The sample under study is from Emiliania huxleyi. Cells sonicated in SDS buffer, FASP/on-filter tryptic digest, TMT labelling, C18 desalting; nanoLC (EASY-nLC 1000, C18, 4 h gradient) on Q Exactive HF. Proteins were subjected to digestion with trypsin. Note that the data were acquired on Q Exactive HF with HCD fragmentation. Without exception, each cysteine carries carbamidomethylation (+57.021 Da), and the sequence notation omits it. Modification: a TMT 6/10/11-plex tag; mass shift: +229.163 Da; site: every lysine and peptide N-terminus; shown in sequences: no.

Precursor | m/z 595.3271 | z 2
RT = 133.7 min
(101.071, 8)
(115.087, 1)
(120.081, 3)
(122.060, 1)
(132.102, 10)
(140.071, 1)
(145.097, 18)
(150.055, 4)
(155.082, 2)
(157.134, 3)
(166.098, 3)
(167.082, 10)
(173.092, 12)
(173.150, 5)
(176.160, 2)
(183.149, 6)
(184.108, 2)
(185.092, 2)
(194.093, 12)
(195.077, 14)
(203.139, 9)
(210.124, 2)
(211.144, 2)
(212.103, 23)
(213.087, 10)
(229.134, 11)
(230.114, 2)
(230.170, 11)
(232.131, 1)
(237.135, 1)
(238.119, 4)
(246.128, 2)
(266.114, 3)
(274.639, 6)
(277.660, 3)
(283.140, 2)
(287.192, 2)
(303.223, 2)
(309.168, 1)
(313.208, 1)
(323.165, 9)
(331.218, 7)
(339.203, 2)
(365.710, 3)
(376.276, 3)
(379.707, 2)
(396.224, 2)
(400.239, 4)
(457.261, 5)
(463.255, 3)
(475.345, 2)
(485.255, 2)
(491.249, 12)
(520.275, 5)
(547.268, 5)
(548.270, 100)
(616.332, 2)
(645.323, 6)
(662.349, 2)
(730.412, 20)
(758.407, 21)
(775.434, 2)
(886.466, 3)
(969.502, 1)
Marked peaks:
y1: 132.102
y2: 203.139
b1: 331.218
b2: 491.249
b3: 548.270
b4: 645.323
b5: 758.407
b6: 886.466
b7-H2O: 969.502
a1: 303.223
a2: 463.255
a3: 520.275
a5: 730.412
internal TA-CO: 145.097
internal GP: 155.082
internal TA: 173.092
internal PL-CO: 183.149
internal PL: 211.144
internal QT-H2O: 212.103
internal QT: 230.114
internal PLQ: 339.203
internal GPLQ: 396.224
immonium Q: 101.071
cleaved tag: 230.170
Ranked matches: {"TCGPLQTAL": "99%"}
Chemical formula: C48[13C]4H89N12[15N]O16S
Backbone bonds with an ion: 8 of 8
Protein match: Ribulose bisphosphate carboxylase large chain (rbcL, Q4G3F4)
Position in protein: 454-462
Precursor neutral mass: 1188.640 Da
Peptide ends: one end was not made by the enzyme